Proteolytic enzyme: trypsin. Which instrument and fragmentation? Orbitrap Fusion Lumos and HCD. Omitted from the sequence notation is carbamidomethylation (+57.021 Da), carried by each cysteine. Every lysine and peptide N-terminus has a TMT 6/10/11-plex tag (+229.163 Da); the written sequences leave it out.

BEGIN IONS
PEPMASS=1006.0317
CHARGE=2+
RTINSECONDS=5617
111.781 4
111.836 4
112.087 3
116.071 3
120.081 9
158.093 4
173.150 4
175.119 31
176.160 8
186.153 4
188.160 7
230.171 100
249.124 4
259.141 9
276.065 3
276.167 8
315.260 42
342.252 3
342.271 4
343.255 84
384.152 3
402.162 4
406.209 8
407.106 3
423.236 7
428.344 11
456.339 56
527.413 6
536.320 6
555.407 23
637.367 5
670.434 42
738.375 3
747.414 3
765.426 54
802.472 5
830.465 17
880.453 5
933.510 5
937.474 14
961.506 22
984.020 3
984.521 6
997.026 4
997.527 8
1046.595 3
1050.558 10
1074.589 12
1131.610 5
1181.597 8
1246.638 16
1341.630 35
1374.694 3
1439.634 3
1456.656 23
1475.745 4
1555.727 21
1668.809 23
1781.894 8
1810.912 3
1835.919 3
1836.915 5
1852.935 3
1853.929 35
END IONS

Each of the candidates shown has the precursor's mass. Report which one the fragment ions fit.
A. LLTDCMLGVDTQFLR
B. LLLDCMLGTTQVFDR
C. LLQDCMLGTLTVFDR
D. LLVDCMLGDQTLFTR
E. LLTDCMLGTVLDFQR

Which one? D, LLVDCMLGDQTLFTR. b and y ions that find a matching peak: 6 for A, 8 for B, 8 for C, 25 for D and 6 for E.

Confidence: 0.99
Explained peaks: 175.119 = y1, 276.167 = y2, 423.236 = y3, 536.320 = y4, 637.367 = y5, 765.426 = y6, 880.453 = y7, 937.474 = y8, 1050.558 = y9, 1181.597 = y10, 1341.630 = y11, 1456.656 = y12, 1555.727 = y13, 1668.809 = y14, 343.255 = b1, 456.339 = b2, 555.407 = b3, 670.434 = b4, 830.465 = b5, 961.506 = b6, 1074.589 = b7, 1131.610 = b8, 1246.638 = b9, 1374.694 = b10, 1475.745 = b11, 158.093 = y1-NH3, 259.141 = y2-NH3, 406.209 = y3-NH3, 747.414 = y6-H2O, 1439.634 = y12-NH3, 315.260 = a1, 428.344 = a2, 527.413 = a3, 802.472 = a5, 933.510 = a6, 1046.595 = a7, 997.026 = precursor-H2O++, 997.527 = precursor-NH3++, 249.124 = int(FT), 276.065 = int(DC), 402.162 = int(GDQT), 407.106 = int(DCM), 112.087 = immonium R-NH3, 120.081 = immonium F, 230.171 = tag ion